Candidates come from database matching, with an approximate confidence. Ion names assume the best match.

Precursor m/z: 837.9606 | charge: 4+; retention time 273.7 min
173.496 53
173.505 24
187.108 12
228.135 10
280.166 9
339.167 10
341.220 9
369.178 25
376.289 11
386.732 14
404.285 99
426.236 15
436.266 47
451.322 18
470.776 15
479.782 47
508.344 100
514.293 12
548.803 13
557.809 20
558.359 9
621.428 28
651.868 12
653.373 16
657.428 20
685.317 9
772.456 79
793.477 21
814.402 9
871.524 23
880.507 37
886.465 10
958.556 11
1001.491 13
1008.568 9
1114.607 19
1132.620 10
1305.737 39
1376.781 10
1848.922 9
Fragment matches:
187.108  internal VS
228.135  internal VQ
369.178  internal PGVD
376.289  a1
404.285  b1
426.236  internal PSLQ
451.322  y1
508.344  y2
558.359  b3
621.428  y3
653.373  y10(2+)
657.428  b4
772.456  b5
793.477  y5
871.524  b6
880.507  y6
958.556  b7
1008.568  y7
1114.607  b9-H2O
1132.620  b9
1305.737  y10
1376.781  y11
Shortlist: {"[TMTpro]-VPGVDVSSSLGAGSVEVQAPSLQSGDIGK[TMTpro]": "99%"}
Modified residues: a TMTpro tag on the N-terminus and a TMTpro tag on K29 | Monoisotopic mass: 3347.8070 Da | Precursor error: +1.9 ppm | Bond coverage: 15 of 28 | Source protein: AHNAK nucleoprotein (Ahnak, E9Q616) | Protein's organism: Mus musculus | Precursor neutral mass: 3347.813 Da | Order not fixed by the main ion series: P2-G3, L10-Q18, P20-L22, G25-D26

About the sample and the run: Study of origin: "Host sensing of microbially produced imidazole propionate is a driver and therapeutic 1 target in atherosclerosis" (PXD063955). Sample species: Mus musculus. Proteins were digested with trypsin. MS instrument: Orbitrap Fusion | fragmentation: HCD.